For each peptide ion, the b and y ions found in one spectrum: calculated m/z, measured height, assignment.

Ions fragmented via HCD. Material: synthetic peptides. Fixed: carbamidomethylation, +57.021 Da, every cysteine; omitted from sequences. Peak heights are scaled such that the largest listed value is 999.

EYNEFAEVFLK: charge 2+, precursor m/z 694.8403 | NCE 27
147.11[190] y1
260.20[190] y2
293.11[180] b2
407.16[120] b3
407.27[410] y3
506.33[280] y4
536.20[80] b4
548.79[30] y9²⁺
630.32[10] y10²⁺
635.38[380] y5
683.27[20] b5
706.41[999] y6
853.48[989] y7
883.35[10] b7
982.52[330] y8
1096.57[529] y9
1259.63[10] y10

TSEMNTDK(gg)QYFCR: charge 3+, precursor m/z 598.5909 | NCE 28
175.12[140] y1
189.09[509] b2
318.13[170] b3
323.14[50] y4²⁺
335.15[300] y2
482.22[679] y3
508.24[190] y6²⁺
511.22[30] b8²⁺
563.21[30] b5
565.76[90] y7²⁺
575.25[30] b9²⁺
616.28[220] y8²⁺
645.28[999] y4
673.30[360] y9²⁺
730.31[120] b11²⁺
738.82[480] y10²⁺
773.34[529] y5
779.29[50] b7
803.34[440] y11²⁺
846.86[250] y12²⁺
1015.48[130] y6
1130.50[120] y7
1149.48[40] b9
1231.55[90] y8
1345.60[40] y9

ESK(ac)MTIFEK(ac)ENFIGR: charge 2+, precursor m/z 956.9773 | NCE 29
175.12[70] y1
232.14[370] y2
345.22[160] y3
387.19[360] b3
492.29[100] y4
518.23[40] b4
606.34[170] y5
619.28[50] b5
732.36[10] b6
735.38[190] y6
905.48[280] y7
1034.53[320] y8
1181.59[999] y9
1294.68[340] y10
1395.73[360] y11
1526.77[180] y12

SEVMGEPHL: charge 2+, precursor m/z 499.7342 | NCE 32
132.10[100] y1
217.08[999] b2
269.16[200] y2
316.15[180] b3
366.21[839] y3
495.26[30] y4
552.28[370] y5
683.32[519] y6
782.39[360] y7

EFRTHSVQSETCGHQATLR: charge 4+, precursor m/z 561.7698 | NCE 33
175.12[305] y1
288.20[95] y2
336.17[400] b5²⁺
363.21[179] y6²⁺
379.68[925] b6²⁺
389.25[252] y3
391.72[126] y7²⁺
429.22[200] b7²⁺
433.22[32] b3
460.29[631] y4
463.22[95] y12³⁺
471.73[210] y8²⁺
493.25[221] b8²⁺
522.26[568] y9²⁺
525.25[74] y14³⁺
536.76[32] b9²⁺
552.91[84] b14³⁺
586.78[147] y10²⁺
588.35[936] y5
595.60[32] b15³⁺
601.28[63] b10²⁺
630.29[999] y11²⁺
671.33[431] b5
694.32[337] y12²⁺
725.41[231] y6
743.86[147] y13²⁺
758.36[294] b6
760.33[84] b13²⁺
782.43[410] y7
787.37[105] y14²⁺
857.43[189] b7
906.43[32] y16²⁺
942.46[221] y8
1043.51[179] y9
1172.55[74] y10
1259.58[84] y11

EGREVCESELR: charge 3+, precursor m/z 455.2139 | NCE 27
175.12[130] y1
252.64[40] y4²⁺
288.20[350] y2
366.16[50] b6²⁺
397.18[100] y6²⁺
417.25[280] y3
472.22[60] b4
504.28[999] y4
571.28[210] b5
617.80[100] y10²⁺
633.32[809] y5
731.31[90] b6
793.35[240] y6
860.36[60] b7

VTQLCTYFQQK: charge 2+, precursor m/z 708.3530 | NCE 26
147.11[120] y1
201.12[190] b2
275.17[100] y2
329.18[300] b3
403.23[140] y3
442.27[180] b4
487.72[100] y7²⁺
544.27[40] y8²⁺
550.30[300] y4
602.30[40] b5
608.29[250] y9²⁺
658.82[140] y10²⁺
703.34[40] b6
713.36[260] y5
814.41[440] y6
866.41[50] b7
974.44[999] y7
1087.52[739] y8
1215.58[250] y9
1269.59[40] b10
1316.63[70] y10

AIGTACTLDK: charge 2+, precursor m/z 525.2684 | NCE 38
147.11[110] y1
185.13[370] b2
242.15[50] b3
262.14[230] y2
343.20[20] b4
354.17[20] y6²⁺
375.22[190] y3
476.27[250] y4
636.30[260] y5
707.34[270] y6
808.39[110] y7
865.41[999] y8
978.49[10] y9

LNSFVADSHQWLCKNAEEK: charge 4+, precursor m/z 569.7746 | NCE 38
147.11[636] y1
228.13[999] b2
240.13[324] y6³⁺
276.16[856] y2
315.17[169] b3
405.20[246] y3
439.71[117] y7²⁺
476.24[597] y4
510.58[117] y12³⁺
572.60[117] y14³⁺
589.29[39] y9²⁺
590.28[818] y5
643.30[39] b11²⁺
653.32[285] y10²⁺
718.37[506] y6
721.85[363] y11²⁺
765.36[610] y12²⁺
822.88[428] y13²⁺
858.39[986] y14²⁺
878.40[818] y7
907.93[610] y15²⁺
981.46[130] y16²⁺
991.49[688] y8
1177.57[661] y9
1305.63[260] y10

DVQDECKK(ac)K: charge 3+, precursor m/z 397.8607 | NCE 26
147.11[170] y1
215.10[170] b2
303.18[190] y4²⁺
317.22[170] y2
367.70[130] y5²⁺
425.21[470] y6²⁺
445.31[80] y3
489.24[999] y7²⁺
538.77[629] y8²⁺
605.34[130] y4
734.39[110] y5
849.41[160] y6

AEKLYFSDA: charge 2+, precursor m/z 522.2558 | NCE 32
201.09[370] b2
205.08[999] y2
292.11[270] y3
303.17[20] b5²⁺
329.18[130] b3
376.70[20] b6²⁺
420.22[20] b7²⁺
439.18[150] y4
442.27[460] b4
477.73[20] b8²⁺
602.25[60] y5
605.33[500] b5
715.33[20] y6
752.40[310] b6
839.43[150] b7
843.42[400] y7
954.46[210] b8
972.47[70] y8

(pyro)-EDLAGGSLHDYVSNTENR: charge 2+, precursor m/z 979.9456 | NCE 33
175.12[180] y1
289.16[340] y2
340.15[370] b3
411.19[390] b4
418.20[110] y3
468.21[310] b5
519.25[140] y4
525.23[180] b6
549.25[20] y9²⁺
612.26[160] b7
617.78[539] y10²⁺
633.30[170] y5
674.32[130] y11²⁺
717.83[50] y12²⁺
720.33[769] y6
746.34[100] y13²⁺
774.86[240] y14²⁺
810.37[170] y15²⁺
819.40[430] y7
862.41[180] b9
866.92[170] y16²⁺
977.43[420] b10
982.46[779] y8
1097.49[999] y9
1140.50[230] b11
1234.54[719] y10
1239.56[140] b12
1347.63[120] y11
1434.66[80] y12
1440.64[40] b14
1491.68[60] y13
1548.70[140] y14

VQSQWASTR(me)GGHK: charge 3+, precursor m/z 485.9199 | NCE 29
147.11[30] y1
228.13[200] b2
315.17[20] b3
378.71[20] y7²⁺
414.23[60] y8²⁺
507.27[190] y9²⁺
571.30[70] y10²⁺
614.81[999] y11²⁺
678.84[160] y12²⁺
756.41[80] y7
827.45[100] y8
1013.53[110] y9

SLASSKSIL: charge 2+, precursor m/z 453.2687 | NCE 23
132.10[150] y1
201.12[519] b2
245.19[10] y2
272.16[110] b3
353.21[20] y7²⁺
359.19[20] b4
409.75[20] y8²⁺
460.31[20] y4
547.34[70] y5
574.32[110] b6
634.38[290] y6
661.35[60] b7
705.41[999] y7
774.44[120] b8